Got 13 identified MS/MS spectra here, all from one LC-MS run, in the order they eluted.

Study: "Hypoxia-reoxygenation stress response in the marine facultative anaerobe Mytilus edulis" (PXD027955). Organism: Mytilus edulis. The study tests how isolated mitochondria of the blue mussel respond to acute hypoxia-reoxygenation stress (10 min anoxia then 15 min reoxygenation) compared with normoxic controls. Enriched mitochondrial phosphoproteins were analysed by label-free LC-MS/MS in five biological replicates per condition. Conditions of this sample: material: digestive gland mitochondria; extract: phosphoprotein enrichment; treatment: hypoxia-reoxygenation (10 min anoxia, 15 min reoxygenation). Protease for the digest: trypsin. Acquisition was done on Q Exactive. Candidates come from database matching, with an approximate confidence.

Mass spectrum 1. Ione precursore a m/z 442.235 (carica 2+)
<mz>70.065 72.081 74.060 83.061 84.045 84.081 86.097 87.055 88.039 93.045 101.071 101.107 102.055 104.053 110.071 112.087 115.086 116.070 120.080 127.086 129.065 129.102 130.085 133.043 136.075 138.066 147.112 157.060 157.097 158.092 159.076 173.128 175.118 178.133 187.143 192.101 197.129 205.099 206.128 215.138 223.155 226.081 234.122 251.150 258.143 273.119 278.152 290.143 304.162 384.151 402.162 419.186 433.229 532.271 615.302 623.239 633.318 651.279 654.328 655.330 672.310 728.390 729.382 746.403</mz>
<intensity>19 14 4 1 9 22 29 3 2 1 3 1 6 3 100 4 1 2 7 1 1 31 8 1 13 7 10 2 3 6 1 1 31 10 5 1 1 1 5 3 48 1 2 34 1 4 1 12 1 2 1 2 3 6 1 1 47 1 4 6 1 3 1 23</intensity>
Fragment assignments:
175.12 → y1 +R
290.14 → y2 +D
419.19 → y3 +E
532.27 → y4 +L
633.32 → y5 +T
746.40 → y6 +L
251.15 → b2 +HL
158.09 → y1-17
273.12 → y2-17
402.16 → y3-17
615.30 → y5-18
728.39 → y6-18
729.38 → y6-17
223.16 → a2
433.23 → parent-18(2+)
187.14 → internal LT-28
197.13 → internal LT-18
215.14 → internal LT
74.06 → Imm-T
84.05 → Imm-E-18
86.10 → Imm-L/I
88.04 → Imm-D
102.06 → Imm-E
110.07 → Imm-H
112.09 → Imm-R-17
Candidate: HLTLEDR [99%]
Source protein: Uncharacterized protein (MEDL_12615, A0A8S3QT20); Protein's organism: Mytilus edulis

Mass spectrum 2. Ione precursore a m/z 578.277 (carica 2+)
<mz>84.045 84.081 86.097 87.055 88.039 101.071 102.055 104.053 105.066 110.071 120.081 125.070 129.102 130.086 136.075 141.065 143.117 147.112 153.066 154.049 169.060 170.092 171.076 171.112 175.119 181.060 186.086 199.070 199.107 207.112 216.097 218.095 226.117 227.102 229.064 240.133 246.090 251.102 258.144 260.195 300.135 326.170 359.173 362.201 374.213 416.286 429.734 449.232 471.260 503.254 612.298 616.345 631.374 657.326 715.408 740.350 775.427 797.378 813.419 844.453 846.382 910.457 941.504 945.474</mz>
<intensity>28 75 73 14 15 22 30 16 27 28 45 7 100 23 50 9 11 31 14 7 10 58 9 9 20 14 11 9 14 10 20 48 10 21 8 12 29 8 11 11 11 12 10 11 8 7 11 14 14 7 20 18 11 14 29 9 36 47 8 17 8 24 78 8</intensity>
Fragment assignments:
147.11 → y1 +K
362.20 → y3 +SQ
449.23 → y4 +S
612.30 → y5 +Y
740.35 → y6 +Q
797.38 → y7 +G
910.46 → y8 +I
246.09 → b2 +NM
359.17 → b3 +I
129.10 → y1-18
130.09 → y1-17
258.14 → y2-17
229.06 → b2-17
87.06 → a1
218.10 → a2
84.05 → Imm-Q-17
84.08 → Imm-K-17
86.10 → Imm-L/I
101.07 → Imm-Q
104.05 → Imm-M
136.08 → Imm-Y
Candidate: NMIGQYSSQK [99%]

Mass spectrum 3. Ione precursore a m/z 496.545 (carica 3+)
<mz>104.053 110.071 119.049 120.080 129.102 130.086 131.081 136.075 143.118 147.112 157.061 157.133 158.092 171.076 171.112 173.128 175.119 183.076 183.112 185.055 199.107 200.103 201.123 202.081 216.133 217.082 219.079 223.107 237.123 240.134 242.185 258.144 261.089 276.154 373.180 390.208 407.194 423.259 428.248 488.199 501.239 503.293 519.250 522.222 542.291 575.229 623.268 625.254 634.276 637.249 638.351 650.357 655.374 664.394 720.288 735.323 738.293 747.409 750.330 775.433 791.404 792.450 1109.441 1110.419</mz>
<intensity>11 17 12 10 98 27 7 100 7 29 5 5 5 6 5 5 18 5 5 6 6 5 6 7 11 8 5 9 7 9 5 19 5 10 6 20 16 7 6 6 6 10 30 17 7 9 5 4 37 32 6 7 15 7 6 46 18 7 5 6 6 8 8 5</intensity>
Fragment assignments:
147.11 → y1 +K
276.15 → y2 +E
407.19 → y3 +M
522.22 → y4 +D
637.25 → y5 +D
750.33 → y6 +L
1109.44 → y9 +EDD
623.27 → b5
738.29 → b6 +D
129.10 → y1-18
130.09 → y1-17
258.14 → y2-18
720.29 → b6-18
223.11 → a2
488.20 → internal KEDD
104.05 → Imm-M
136.08 → Imm-Y
Candidate: YSKEDDLDDMEK [99%]
Source protein: Transmembrane 9 superfamily member (MEDL_48624, A0A8S3TRA1); Protein's organism: Mytilus edulis

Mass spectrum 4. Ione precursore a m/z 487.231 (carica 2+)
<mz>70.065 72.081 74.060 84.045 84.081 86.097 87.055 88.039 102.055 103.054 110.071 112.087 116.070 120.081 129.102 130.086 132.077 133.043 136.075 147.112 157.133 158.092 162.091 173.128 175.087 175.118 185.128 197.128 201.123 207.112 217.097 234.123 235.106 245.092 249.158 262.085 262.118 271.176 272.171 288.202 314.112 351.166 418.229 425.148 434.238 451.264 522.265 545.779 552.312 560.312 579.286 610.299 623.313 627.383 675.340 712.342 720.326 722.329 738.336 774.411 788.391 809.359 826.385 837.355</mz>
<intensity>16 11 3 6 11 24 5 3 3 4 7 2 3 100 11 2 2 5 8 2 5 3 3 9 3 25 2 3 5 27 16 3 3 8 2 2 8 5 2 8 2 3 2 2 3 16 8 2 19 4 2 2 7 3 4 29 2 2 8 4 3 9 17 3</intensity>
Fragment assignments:
175.12 → y1 +R
288.20 → y2 +L
451.26 → y3 +Y
552.31 → y4 +T
712.34 → y5 +C(+57.02)
826.39 → y6 +N
262.12 → b2 +FN
158.09 → y1-17
271.18 → y2-17
434.24 → y3-17
809.36 → y6-17
245.09 → b2-17
234.12 → a2
262.09 → internal C(+57.02)T
425.15 → internal C(+57.02)TY
74.06 → Imm-T
86.10 → Imm-L/I
87.06 → Imm-N
112.09 → Imm-R-17
120.08 → Imm-F
133.04 → Imm-C(cam)
136.08 → Imm-Y
Candidate: FNC(+57.02)TYLR [99%]

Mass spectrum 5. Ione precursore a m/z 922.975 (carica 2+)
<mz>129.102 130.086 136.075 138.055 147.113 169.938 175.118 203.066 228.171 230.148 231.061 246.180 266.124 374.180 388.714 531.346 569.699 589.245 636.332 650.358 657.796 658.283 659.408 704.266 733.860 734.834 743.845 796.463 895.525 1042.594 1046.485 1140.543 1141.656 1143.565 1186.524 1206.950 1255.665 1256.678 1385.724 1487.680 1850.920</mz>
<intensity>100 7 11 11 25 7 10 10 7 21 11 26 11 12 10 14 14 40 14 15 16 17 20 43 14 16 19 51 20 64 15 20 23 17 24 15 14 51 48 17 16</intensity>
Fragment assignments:
147.11 → y1 +K
246.18 → y2 +V
531.35 → y5 +TAI
659.41 → y6 +Q
796.46 → y7 +H
895.53 → y8 +V
1042.59 → y9 +F
1141.66 → y10 +V
1256.68 → y11 +D
1385.72 → y12 +E
231.06 → b2 +DD
589.25 → b5 +TKE
704.27 → b6 +D
1186.52 → b10
657.80 → b11(2+) +Q
743.85 → b13(2+) +TA
129.10 → y1-18
130.09 → y1-17
228.17 → y2-18
734.83 → b13-18(2+)
203.07 → a2
230.15 → internal TK
266.12 → internal HQ
Candidate: DDTKEDVFVHQTAIVK [99%]

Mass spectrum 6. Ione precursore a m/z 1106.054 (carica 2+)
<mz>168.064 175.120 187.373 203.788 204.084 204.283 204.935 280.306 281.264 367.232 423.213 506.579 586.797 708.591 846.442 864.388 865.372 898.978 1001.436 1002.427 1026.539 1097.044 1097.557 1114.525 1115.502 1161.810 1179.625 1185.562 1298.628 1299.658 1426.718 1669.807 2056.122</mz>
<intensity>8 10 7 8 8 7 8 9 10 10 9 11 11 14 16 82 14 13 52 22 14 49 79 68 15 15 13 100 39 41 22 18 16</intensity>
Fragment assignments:
175.12 → y1 +R
864.39 → y7
1001.44 → y8 +H
1114.53 → y9 +L
1185.56 → y10 +A
1298.63 → y11 +I
1426.72 → y12 +K
1669.81 → y14 +QD
1026.54 → b9
1097.04 → parent-18(2+)
1097.56 → parent-17(2+)
Candidate: EIGLEQDKIALHGC(+57.02)AIQC(+57.02)R [90%]
Source protein: pyruvate carboxylase (MEDL_25754, A0A8S3RTJ0); Protein's organism: Mytilus edulis

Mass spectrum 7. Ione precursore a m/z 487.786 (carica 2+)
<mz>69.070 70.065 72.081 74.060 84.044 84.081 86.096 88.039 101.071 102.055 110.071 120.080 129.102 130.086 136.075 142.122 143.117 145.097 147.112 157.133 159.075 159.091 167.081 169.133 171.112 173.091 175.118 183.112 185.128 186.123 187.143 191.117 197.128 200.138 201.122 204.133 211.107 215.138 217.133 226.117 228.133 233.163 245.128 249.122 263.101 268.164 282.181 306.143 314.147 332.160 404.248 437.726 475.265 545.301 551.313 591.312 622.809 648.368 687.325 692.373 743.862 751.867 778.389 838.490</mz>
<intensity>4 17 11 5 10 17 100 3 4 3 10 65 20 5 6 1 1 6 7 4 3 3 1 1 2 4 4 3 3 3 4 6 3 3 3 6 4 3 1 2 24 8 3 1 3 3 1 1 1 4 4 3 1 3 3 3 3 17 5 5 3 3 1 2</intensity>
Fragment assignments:
147.11 → y1 +K
204.13 → y2 +G
404.25 → y4 +SL
551.31 → y5 +F
648.37 → y6 +P
228.13 → b2 +LN
129.10 → y1-18
130.09 → y1-17
186.12 → y2-18
211.11 → b2-17
200.14 → a2
143.12 → internal LG-28
169.13 → internal VP-28
171.11 → internal LG
183.11 → internal SL-18
197.13 → internal VP
201.12 → internal SL
217.13 → internal PF-28
245.13 → internal PF
314.15 → internal PFS-18
332.16 → internal PFS
70.07 → Imm-P
72.08 → Imm-V
84.08 → Imm-K-17
86.10 → Imm-L/I
120.08 → Imm-F
Candidate: LNVPFSLGK [99%]

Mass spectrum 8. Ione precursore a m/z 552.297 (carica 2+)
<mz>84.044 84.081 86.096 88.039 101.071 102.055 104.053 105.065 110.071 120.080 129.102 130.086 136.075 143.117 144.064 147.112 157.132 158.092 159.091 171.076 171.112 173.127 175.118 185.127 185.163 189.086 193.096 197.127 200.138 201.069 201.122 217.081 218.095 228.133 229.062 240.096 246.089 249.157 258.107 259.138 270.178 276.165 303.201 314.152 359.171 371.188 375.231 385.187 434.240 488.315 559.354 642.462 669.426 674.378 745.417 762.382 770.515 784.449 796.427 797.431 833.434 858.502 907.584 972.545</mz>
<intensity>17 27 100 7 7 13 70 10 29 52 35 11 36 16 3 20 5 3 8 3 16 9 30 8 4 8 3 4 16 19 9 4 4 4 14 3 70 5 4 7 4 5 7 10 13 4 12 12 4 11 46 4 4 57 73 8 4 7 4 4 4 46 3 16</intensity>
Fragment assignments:
175.12 → y1 +R
276.17 → y2 +T
375.23 → y3 +V
488.32 → y4 +L
559.35 → y5 +A
674.38 → y6 +D
745.42 → y7 +A
858.50 → y8 +L
972.55 → y9 +N
246.09 → b2 +MN
359.17 → b3 +L
158.09 → y1-17
259.14 → y2-17
229.06 → b2-17
218.10 → a2
157.13 → internal LA-28
173.13 → internal VT-28
185.13 → internal LA
200.14 → internal NL-28
201.12 → internal VT
228.13 → internal NL
258.11 → internal ADA
371.19 → internal LADA
86.10 → Imm-L/I
88.04 → Imm-D
104.05 → Imm-M
Candidate: MNLADALVTR [99%]
Source protein: PRKAR (MEDL_40463, A0A8S3T1H3); Protein's organism: Mytilus edulis

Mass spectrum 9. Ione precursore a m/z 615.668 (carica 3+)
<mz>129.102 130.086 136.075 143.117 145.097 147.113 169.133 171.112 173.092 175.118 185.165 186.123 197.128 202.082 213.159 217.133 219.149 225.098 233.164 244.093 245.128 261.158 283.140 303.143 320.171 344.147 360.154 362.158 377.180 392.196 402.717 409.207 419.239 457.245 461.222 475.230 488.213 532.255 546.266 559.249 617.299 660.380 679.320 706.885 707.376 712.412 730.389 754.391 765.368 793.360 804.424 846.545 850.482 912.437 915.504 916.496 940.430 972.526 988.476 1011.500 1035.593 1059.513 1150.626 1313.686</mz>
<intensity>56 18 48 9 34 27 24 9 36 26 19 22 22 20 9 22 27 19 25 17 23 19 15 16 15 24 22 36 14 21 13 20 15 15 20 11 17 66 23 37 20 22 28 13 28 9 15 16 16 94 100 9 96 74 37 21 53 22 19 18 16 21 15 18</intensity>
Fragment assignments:
147.11 → y1 +K
850.48 → y7
1035.59 → y9 +GK
1150.63 → y10 +D
1313.69 → y11 +Y
706.89 → y12(2+) +V
173.09 → b2 +TA
129.10 → y1-18
130.09 → y1-17
145.10 → a2
136.08 → Imm-Y
Candidate: TAIFVYDGKPFFIQAK [90%]
Source protein: CUB domain-containing protein (MEDL_35329, A0A8S3SPM3); Protein's organism: Mytilus edulis

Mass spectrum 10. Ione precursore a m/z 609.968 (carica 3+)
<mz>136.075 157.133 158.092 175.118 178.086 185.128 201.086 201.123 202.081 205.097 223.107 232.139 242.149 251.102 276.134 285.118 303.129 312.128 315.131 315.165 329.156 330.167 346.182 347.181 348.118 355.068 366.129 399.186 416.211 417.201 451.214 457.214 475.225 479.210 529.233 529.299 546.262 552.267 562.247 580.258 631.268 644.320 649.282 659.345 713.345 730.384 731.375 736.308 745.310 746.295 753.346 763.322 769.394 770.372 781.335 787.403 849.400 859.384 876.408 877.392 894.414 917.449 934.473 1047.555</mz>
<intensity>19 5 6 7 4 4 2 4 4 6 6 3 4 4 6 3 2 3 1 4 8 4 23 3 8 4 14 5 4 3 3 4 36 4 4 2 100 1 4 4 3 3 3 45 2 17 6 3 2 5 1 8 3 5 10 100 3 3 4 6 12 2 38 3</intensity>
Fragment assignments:
175.12 → y1 +R
232.14 → y2 +G
346.18 → y3 +N
475.23 → y4 +E
546.26 → y5 +A
659.35 → y6 +L
730.38 → y7 +A
787.40 → y8 +G
934.47 → y9 +F
1047.56 → y10 +L
251.10 → b2 +YS
366.13 → b3 +D
479.21 → b4 +L
580.26 → b5 +T
781.34 → b7 +SN
894.41 → b8 +L
158.09 → y1-17
329.16 → y3-17
457.21 → y4-18
529.23 → y5-17
769.39 → y8-18
770.37 → y8-17
917.45 → y9-17
348.12 → b3-18
562.25 → b5-18
649.28 → b6-18
763.32 → b7-18
876.41 → b8-18
877.39 → b8-17
223.11 → a2
451.21 → a4
552.27 → a5
157.13 → internal AL-28
185.13 → internal AL
201.09 → internal AE
202.08 → internal SN
205.10 → internal FG
242.15 → internal GAL
276.13 → internal FGA
285.12 → internal TSN-18
303.13 → internal TSN
315.13 → internal AEN
315.17 → internal SNL
330.17 → internal DLT
416.21 → internal LTSN
136.08 → Imm-Y
Candidate: YSDLTSNLFGALAENGR [99%]
Source protein: Oligomycin sensitivity conferral protein (MEDL_12134, A0A8S3QNZ0); Protein's organism: Mytilus edulis

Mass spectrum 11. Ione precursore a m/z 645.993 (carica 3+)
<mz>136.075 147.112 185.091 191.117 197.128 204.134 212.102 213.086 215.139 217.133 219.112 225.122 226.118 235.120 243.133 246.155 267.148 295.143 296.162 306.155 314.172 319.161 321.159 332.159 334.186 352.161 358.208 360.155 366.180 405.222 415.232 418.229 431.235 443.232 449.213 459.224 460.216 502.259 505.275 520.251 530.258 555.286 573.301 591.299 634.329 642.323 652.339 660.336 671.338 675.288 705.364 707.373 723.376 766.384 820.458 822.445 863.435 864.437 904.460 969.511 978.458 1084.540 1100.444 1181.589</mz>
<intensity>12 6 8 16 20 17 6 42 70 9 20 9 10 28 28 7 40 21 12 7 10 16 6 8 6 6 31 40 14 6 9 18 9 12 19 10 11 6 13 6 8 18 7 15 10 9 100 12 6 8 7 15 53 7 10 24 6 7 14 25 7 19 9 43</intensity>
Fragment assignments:
147.11 → y1 +K
204.13 → y2 +G
319.16 → y3 +D
418.23 → y4 +V
555.29 → y5 +H
652.34 → y6 +P
723.38 → y7 +A
822.45 → y8 +V
969.51 → y9 +F
1084.54 → y10 +D
1181.59 → y11 +P
591.30 → y11(2+)
243.13 → b2 +EL
314.17 → b3 +A
634.33 → y6-18
705.36 → y7-18
225.12 → b2-18
296.16 → b3-18
443.23 → b4-18
215.14 → a2
185.09 → internal PD-28
191.12 → internal AF-28
213.09 → internal PD
219.11 → internal AF
235.12 → internal PH
267.15 → internal FF-28
295.14 → internal FF
306.16 → internal APH
334.19 → internal PHV
352.16 → internal HVD
360.16 → internal FPD
366.18 → internal AFF
405.22 → internal VAPH
415.23 → internal FVAP
449.21 → internal PHVD
459.22 → internal PDFV
530.26 → internal PDFVA
Candidate: ELAFFFPDFVAPHVDGK [99%]
Source protein: NME8 (MEDL_10408, A0A8S3QGN5); Protein's organism: Mytilus edulis

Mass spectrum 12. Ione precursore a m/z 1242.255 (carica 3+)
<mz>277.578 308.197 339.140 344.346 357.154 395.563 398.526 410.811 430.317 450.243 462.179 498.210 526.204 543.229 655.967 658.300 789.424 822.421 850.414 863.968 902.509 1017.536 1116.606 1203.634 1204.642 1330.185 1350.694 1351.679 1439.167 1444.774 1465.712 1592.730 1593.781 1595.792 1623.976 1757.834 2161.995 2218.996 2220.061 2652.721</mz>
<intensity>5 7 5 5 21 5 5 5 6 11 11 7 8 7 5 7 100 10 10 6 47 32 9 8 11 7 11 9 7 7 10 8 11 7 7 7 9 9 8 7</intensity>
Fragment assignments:
450.24 → y3 +FQR
789.42 → y6 +PLE
902.51 → y7 +I
1017.54 → y8 +D
1116.61 → y9 +V
1203.63 → y10 +S
1350.69 → y11 +F
1465.71 → y12 +D
1593.78 → y13 +Q
357.15 → b3 +QNN
543.23 → b4 +W
850.41 → b7 +PPL
339.14 → b3-18
526.20 → b4-17
822.42 → a7
308.20 → internal PPL
462.18 → internal PGFC(+57.02)
658.30 → internal PGFC(+57.02)PV
1204.64 → y10 iso1
Candidate: QNNWPPLPGFC(+57.02)PVGPC(+57.02)FYQDFSVDIPLEFQR [90%]

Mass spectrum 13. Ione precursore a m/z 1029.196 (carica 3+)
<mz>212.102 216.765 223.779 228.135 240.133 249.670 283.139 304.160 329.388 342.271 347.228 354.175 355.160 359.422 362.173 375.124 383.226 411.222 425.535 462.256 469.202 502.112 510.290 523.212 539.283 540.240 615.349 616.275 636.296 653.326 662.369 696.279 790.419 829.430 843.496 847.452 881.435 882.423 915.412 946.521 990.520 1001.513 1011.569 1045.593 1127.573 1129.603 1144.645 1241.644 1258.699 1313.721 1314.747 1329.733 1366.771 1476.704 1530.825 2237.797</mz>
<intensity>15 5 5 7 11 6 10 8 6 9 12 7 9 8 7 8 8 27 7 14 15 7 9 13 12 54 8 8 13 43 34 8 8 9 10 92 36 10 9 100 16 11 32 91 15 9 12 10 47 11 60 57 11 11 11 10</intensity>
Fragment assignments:
347.23 → y3 +TVK
462.26 → y4 +D
662.37 → y6 +SL
790.42 → y7 +Q
847.45 → y8 +G
946.52 → y9 +V
1045.59 → y10 +V
1144.65 → y11 +V
1258.70 → y12 +N
1329.73 → y13 +A
212.10 → b2 +NP
283.14 → b3 +A
354.18 → b4 +A
469.20 → b5 +D
540.24 → b6 +A
653.33 → b7 +I
881.44 → b9 +ID
1127.57 → b11 +FV
829.43 → y8-18
523.21 → b6-17
636.30 → b7-17
228.14 → internal VAG
240.13 → internal PAA
355.16 → internal PAAD
362.17 → internal DFV
539.28 → internal PAADAI
Candidate: NPAADAIIDFVAGC(+57.02)NGGIANVVVGQSLDTVK [99%]
Source protein: SLC25A2_15 (MEDL_43792, A0A8S3TBP2); Protein's organism: Mytilus edulis